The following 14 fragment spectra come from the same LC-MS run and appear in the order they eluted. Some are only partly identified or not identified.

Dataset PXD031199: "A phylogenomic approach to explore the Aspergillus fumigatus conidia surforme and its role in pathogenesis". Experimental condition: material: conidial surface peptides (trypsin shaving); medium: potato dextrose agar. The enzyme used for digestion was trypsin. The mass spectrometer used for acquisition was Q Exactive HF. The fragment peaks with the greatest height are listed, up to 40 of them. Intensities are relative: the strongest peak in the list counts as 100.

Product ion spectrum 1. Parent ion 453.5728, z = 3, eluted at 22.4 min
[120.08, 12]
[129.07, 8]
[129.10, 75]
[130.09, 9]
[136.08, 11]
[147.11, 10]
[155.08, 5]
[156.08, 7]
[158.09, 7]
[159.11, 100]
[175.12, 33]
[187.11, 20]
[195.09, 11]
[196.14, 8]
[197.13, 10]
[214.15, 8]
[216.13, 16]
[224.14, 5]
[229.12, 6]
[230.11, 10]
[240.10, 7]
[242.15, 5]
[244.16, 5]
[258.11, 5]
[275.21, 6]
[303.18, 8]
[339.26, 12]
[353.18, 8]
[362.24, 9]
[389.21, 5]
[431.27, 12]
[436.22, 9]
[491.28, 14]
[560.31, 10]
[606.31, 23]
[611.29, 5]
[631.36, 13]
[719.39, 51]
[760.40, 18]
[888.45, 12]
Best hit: TQQLQEAEKQR [99%]
Formula: C55H95N19O21; Observed mass: 1357.697 Da
Peaks accounted for:
y1	175.12
y2	303.18
y3	431.27
y4	560.31
y5	631.36
y6	760.40
y7	888.45
b2	230.11
y1-NH3	158.09
y7-NH3++	436.22

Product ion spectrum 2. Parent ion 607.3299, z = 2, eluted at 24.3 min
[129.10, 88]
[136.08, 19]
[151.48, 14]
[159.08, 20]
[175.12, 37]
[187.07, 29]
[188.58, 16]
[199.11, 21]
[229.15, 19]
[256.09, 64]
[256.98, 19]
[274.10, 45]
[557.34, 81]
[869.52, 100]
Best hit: ADSAPSKPTIAR [90%]
Formula: C51H88N16O18; Observed mass: 1212.645 Da
Peaks accounted for:
y1	175.12
y5	557.34
y8	869.52
b2	187.07
b3	274.10
b3-H2O	256.09
a2	159.08
internal PT	199.11

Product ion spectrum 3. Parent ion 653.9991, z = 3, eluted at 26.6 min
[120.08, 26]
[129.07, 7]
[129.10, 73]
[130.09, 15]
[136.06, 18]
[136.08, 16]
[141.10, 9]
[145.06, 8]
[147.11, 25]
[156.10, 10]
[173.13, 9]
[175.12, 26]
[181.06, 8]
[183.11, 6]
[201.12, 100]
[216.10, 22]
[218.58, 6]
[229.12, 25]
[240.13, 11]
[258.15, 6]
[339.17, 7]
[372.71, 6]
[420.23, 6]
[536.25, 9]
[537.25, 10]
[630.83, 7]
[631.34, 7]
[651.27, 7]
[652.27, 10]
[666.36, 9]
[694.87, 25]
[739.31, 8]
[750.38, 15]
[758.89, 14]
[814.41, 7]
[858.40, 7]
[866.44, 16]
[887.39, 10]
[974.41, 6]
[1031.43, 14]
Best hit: DISQQGAGTTKELRGNER [90%]
Formula: C78H134N28O31; Observed mass: 1958.975 Da
Peaks accounted for:
y1	175.12
y6++	372.71
y11++	630.83
y12++	666.36
y13++	694.87
y14++	758.89
y16++	866.44
b2	229.12
b9	858.40
y14-NH3++	750.38
y15-NH3++	814.41
a2	201.12
internal GA	129.07
internal SQ	216.10
internal KE-H2O	240.13
internal KE	258.15

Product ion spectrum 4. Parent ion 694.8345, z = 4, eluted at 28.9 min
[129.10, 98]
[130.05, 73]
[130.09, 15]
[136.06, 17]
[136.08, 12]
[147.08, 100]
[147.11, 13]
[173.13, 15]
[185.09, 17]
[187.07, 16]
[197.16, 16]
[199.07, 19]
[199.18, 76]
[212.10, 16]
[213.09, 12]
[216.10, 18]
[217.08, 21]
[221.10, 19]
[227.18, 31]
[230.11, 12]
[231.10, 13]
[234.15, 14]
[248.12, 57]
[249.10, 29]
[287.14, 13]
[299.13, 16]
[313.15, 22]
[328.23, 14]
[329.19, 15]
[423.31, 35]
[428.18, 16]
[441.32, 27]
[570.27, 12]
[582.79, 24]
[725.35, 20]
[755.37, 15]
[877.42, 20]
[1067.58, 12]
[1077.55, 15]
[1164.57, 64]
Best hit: KAKLPGSADAQKPMNGSGESEESQTTQ [60%]
Observed mass: 2775.309 Da
Peaks accounted for:
y1	147.08
y2	248.12
b3	328.23
b4	441.32
b11	1067.58
b26+++	877.42
y1-NH3	130.05
y2-H2O	230.11
y2-NH3	231.10
b4-H2O	423.31
internal GSA	216.10
internal PGSA	313.15
internal PGSAD	428.18

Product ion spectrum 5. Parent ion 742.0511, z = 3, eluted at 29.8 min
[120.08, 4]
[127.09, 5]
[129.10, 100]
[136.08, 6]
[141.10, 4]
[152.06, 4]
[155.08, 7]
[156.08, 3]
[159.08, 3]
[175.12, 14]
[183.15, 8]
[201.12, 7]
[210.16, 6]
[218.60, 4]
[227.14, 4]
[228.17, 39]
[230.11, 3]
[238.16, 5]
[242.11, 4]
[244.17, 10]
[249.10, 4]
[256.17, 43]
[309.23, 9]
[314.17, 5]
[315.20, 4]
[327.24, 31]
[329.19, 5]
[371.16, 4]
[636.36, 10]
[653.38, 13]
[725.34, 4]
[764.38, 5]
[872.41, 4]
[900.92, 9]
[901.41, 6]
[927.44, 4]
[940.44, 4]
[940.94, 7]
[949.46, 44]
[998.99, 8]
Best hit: VKVPGSETQSETQAEGPPRAR [90%]
Formula: C92H154N30O34; Protein match: Vacuolar protein sorting-associated protein IST1 (ALT_7876, A0AAN4PPE2); Residues: 363-383; Observed mass: 2223.131 Da
Peaks accounted for:
y1	175.12
y6	653.38
y14++	764.38
y16++	872.41
y17++	900.92
y18++	949.46
y19++	998.99
b2	228.17
b3	327.24
y6-NH3	636.36
y18-H2O++	940.44
y18-NH3++	940.94
b2-H2O	210.16
b3-H2O	309.23
internal PG-CO	127.09
internal PG	155.08
internal TQ	230.11
internal PGS	242.11
internal PGSE	371.16

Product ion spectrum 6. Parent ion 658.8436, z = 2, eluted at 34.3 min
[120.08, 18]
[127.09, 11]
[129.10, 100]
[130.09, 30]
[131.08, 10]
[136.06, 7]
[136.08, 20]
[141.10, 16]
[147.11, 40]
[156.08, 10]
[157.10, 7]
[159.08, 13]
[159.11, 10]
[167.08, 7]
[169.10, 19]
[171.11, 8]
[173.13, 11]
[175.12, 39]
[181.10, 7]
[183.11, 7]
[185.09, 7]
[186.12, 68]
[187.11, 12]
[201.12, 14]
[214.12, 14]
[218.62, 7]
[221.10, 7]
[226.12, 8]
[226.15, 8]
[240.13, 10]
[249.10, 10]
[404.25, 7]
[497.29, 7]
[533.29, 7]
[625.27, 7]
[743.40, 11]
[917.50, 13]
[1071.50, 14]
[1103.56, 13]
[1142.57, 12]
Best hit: NVADLRDETGVK [99%]
Formula: C54H93N17O21; Observed mass: 1315.673 Da
Peaks accounted for:
y1	147.11
y4	404.25
y5	533.29
y8	917.50
y10	1103.56
b2	214.12
b10	1071.50
y1-H2O	129.10
y1-NH3	130.09
a2	186.12

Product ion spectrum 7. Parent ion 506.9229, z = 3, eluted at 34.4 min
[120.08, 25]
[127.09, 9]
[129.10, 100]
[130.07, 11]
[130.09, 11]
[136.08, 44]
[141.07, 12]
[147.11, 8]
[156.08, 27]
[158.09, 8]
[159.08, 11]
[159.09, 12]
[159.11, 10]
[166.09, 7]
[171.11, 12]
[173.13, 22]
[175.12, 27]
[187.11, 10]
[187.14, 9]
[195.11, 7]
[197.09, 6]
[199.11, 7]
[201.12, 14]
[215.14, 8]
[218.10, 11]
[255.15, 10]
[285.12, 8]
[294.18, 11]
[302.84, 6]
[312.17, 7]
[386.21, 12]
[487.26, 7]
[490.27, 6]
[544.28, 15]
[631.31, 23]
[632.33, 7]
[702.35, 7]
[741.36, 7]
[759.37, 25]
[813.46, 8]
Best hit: GSGTVSSALGASGTGGPR [90%]
Formula: C60H103N21O25; Protein match: Uncharacterized protein (CNMCM8927_005679, A0AAN5YRC4); Residues: 251-268; Observed mass: 1517.747 Da
Peaks accounted for:
y1	175.12
y4	386.21
y5	487.26
y6	544.28
y7	631.31
y8	702.35
y9	759.37
y1-NH3	158.09
y2-NH3	255.15
y3-NH3	312.17
y9-H2O	741.36
b4-H2O	285.12

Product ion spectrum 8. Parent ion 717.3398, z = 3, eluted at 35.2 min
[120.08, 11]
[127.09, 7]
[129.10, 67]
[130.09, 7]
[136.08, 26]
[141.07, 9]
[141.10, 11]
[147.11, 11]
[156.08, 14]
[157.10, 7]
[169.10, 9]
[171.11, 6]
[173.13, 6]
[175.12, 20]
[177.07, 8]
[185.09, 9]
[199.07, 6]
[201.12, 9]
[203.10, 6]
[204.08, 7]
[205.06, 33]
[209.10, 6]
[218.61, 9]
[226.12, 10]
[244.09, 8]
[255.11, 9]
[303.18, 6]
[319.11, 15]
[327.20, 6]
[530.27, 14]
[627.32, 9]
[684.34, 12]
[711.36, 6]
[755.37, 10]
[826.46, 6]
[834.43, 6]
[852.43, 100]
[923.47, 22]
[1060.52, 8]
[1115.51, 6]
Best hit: M[Oxidation]GNLSLNESQHAPAGPPSNGR [99%]
Formula: C87H140N30O32S; Protein match: ATP-dependent RNA helicase DED1 (ALT_5246, A0AAN4TAY7); Residues: 7-27; Observed mass: 2148.998 Da
Peaks accounted for:
y1	175.12
y5	530.27
y6	627.32
y7	684.34
y8	755.37
y9	852.43
y10	923.47
y11	1060.52
b2	205.06
b3	319.11
y9-H2O	834.43
b2-CH4SO	141.07
b3-CH4SO	255.11
a2	177.07
internal AP-CO	141.10
internal PS-CO	157.10
internal AP	169.10
internal LS-CO	173.13
internal PS	185.09
internal LS	201.12
internal HA	209.10
internal PAG	226.12
internal NE	244.09

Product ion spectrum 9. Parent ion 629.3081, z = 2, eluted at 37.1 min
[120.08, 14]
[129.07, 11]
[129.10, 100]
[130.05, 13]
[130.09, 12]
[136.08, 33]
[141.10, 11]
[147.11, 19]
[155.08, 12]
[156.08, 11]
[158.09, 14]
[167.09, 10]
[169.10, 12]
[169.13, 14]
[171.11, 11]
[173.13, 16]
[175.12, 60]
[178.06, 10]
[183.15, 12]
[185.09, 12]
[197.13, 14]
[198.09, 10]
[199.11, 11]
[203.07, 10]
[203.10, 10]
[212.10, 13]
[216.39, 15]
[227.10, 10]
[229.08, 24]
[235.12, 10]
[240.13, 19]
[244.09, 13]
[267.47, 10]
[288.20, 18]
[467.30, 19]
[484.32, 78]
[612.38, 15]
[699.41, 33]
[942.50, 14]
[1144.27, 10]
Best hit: [Acetyl]-ADSNESQPVLR [99%]
Formula: C51H84N16O21; Protein match: MICOS complex subunit MIC10 (Aud_008247, A0A8H3NUS4); Residues: 2-12; Observed mass: 1256.602 Da
Peaks accounted for:
y1	175.12
y2	288.20
y4	484.32
y5	612.38
y6	699.41
y8	942.50
b2	229.08
y1-NH3	158.09
y4-NH3	467.30

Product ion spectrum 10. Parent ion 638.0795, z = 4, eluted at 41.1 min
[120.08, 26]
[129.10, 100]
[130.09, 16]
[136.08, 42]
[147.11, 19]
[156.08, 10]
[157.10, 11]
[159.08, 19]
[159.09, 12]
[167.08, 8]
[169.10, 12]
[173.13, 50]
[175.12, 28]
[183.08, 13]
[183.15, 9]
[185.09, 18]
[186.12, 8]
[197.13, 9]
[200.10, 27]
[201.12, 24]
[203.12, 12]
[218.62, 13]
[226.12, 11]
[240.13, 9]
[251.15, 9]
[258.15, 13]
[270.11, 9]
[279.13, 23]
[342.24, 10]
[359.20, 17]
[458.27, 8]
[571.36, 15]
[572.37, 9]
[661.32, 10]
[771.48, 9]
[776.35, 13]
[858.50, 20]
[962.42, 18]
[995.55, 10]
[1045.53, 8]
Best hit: TGVTVSPAEHTQTSSAHSTVLVPSR [90%]
Formula: C107H177N33O39; Protein match: CENP-V/GFA domain-containing protein (IFM60648_08644, A0ABQ1AW77); Residues: 157-181; Observed mass: 2548.289 Da
Peaks accounted for:
y1	175.12
y3	359.20
y4	458.27
y5	571.36
y7	771.48
y8	858.50
y9	995.55
b2	159.08
b3	258.15
b3-H2O	240.13

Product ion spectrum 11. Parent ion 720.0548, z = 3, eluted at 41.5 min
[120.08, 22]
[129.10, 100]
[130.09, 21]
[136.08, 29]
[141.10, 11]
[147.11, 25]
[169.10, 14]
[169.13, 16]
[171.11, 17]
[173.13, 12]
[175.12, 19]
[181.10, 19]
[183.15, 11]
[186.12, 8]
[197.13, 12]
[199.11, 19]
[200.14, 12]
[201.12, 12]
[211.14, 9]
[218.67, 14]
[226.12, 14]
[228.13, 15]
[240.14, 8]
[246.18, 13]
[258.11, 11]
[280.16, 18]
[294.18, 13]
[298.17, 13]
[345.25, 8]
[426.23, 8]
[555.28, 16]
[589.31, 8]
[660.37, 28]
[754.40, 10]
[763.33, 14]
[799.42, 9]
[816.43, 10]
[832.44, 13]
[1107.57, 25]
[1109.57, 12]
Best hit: KAPTVQEPVTPGHQVEDVVK [90%]
Formula: C95H156N26O31; Observed mass: 2157.143 Da
Peaks accounted for:
y1	147.11
y2	246.18
y3	345.25
y3++	173.13
y5	589.31
y7	816.43
y10	1107.57
b2	200.14
b7	754.40
b8++	426.23
y1-H2O	129.10
y1-NH3	130.09
y7-NH3	799.42
b3-NH3	280.16
internal PTV	298.17
internal PTVQE	555.28

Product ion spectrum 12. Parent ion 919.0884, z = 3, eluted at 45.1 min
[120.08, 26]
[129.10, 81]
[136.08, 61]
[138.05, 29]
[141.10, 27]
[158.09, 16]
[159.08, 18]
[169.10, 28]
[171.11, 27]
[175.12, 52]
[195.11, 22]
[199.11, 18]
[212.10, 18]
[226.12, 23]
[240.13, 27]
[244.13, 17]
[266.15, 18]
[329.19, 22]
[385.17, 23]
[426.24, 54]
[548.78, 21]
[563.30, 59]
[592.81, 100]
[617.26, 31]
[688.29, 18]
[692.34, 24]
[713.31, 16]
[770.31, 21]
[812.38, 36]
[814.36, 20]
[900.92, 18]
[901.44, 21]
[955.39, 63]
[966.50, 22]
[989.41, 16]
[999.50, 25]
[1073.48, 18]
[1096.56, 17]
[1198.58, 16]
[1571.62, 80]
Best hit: GYYDRDANPPSYGDAPPAREPYAGR [90%]
Formula: C121H171N35O40; Observed mass: 2754.243 Da
Peaks accounted for:
y1	175.12
y5	563.30
y6	692.34
y11++	592.81
b6	770.31
b8	955.39
y1-NH3	158.09
y9-NH3	999.50
y10-NH3	1096.56
y10-NH3++	548.78
internal AP-CO	141.10
internal AP	169.10
internal PP	195.11
internal NP	212.10
internal APP	266.15
internal PPSYGD	617.26
imm. Y	136.08

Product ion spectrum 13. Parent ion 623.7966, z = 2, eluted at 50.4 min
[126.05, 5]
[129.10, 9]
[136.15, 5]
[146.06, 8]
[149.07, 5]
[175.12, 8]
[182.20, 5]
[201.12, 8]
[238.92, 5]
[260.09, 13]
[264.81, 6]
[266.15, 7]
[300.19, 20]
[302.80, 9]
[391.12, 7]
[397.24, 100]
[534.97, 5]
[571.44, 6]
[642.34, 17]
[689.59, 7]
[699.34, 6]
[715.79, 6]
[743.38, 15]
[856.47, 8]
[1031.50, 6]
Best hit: MSGDITPSWPR [90%]
Formula: C54H83N15O17S; Observed mass: 1245.579 Da
Peaks accounted for:
y1	175.12
y5	642.34
y6	743.38
y7	856.47
b4	391.12

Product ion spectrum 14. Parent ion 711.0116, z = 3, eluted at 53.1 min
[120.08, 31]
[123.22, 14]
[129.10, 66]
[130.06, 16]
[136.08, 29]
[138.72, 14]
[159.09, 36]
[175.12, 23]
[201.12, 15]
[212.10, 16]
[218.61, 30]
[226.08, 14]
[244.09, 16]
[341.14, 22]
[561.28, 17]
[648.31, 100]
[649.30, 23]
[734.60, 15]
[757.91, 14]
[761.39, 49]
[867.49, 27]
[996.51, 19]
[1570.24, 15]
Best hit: KIWLDPNEMNEISNANSR [90%]
Formula: C90H143N27O31S; Observed mass: 2130.013 Da
Peaks accounted for:
y1	175.12
y5	561.28
y6	648.31
y7	761.39
b8	996.51
internal IS	201.12
internal PN	212.10
internal NE-H2O	226.08
internal NE	244.09
internal PNE	341.14
imm. W	159.09